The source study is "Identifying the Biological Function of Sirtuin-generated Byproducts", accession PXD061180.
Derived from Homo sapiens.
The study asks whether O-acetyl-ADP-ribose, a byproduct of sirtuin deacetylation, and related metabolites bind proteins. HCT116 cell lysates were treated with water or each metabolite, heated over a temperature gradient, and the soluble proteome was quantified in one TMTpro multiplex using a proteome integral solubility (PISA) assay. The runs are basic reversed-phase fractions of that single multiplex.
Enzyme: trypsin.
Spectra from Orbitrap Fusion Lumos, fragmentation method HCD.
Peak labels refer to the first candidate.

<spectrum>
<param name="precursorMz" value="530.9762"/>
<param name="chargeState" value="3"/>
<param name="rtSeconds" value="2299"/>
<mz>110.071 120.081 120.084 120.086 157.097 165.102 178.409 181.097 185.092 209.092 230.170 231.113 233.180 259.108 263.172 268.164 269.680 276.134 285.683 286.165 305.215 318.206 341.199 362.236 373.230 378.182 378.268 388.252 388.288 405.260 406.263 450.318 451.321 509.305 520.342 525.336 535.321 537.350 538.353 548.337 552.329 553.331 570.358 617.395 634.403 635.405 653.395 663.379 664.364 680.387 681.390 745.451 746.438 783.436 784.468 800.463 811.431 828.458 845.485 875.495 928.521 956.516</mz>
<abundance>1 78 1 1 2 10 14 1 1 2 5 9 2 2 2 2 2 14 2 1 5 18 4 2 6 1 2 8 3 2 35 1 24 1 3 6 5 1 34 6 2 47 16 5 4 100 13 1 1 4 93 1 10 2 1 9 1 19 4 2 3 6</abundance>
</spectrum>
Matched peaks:
y1 +K(tmtpro): 451.321
y2 +S: 538.353
y2^2: 269.680
y3 +P: 635.405
y3^2: 318.206
b1 +(tmtpro)-T: 406.263
b2 +F: 553.331
b3 +Q: 681.390
b4 +F: 828.458
b5 +Q: 956.516
y2-H2O: 520.342
y3-H2O: 617.395
y4-H2O: 745.451
y4-NH3: 746.438
y4-H2O^2: 373.230
b2-H2O: 535.321
b3-H2O: 663.379
b3-NH3: 664.364
b4-NH3: 811.431
a1: 378.268
a2: 525.336
a3: 653.395
a4: 800.463
a5: 928.521
int PS-CO: 157.097
int PS: 185.092
int FQ: 276.134
immonium F: 120.081
intact tag: 305.215
Candidate sequences:
1. (tmtpro)-TFQFQPSK(tmtpro) (confidence 0.99)
Formula: C62[13C]14H117N13[15N]4O19
Calculated monoisotopic mass: 1589.9063 Da
Backbone bonds with an ion: 7 of 7
Protein match: Scavenger receptor class B member 1 (SCARB1, Q8WTV0)
Protein's organism: Homo sapiens
Observed mass: 1589.907 Da